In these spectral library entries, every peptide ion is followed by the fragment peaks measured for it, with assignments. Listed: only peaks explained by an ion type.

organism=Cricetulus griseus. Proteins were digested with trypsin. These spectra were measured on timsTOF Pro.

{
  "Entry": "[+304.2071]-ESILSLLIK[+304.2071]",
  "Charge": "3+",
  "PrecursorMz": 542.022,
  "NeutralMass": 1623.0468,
  "mz_values": [305.213, 406.266, 451.321, 493.290, 521.297, 564.402, 616.362, 634.366, 729.442, 747.452, 816.481, 834.488],
  "intensity_values": [17, 14, 46, 11, 100, 43, 22, 99, 7, 46, 42, 21],
  "ion": ["whole tag", "a1", "y1", "a2", "b2", "y2", "b3-H2O", "b3", "b4-H2O", "b4", "b5-H2O", "b5"]
}
Confidence: high, 99%

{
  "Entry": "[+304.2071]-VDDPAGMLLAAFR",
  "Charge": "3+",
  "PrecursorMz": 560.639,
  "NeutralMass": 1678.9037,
  "mz_values": [120.082, 404.286, 464.260, 519.305, 577.345, 634.335, 690.428, 802.421, 821.460, 859.447, 878.492],
  "intensity_values": [79, 15, 21, 23, 26, 100, 22, 5, 4, 17, 15],
  "ion": ["immonium F", "b1", "y4", "b2", "y5", "b3", "y6", "b5", "y7", "b6", "y8"]
}
Confidence: high, 99%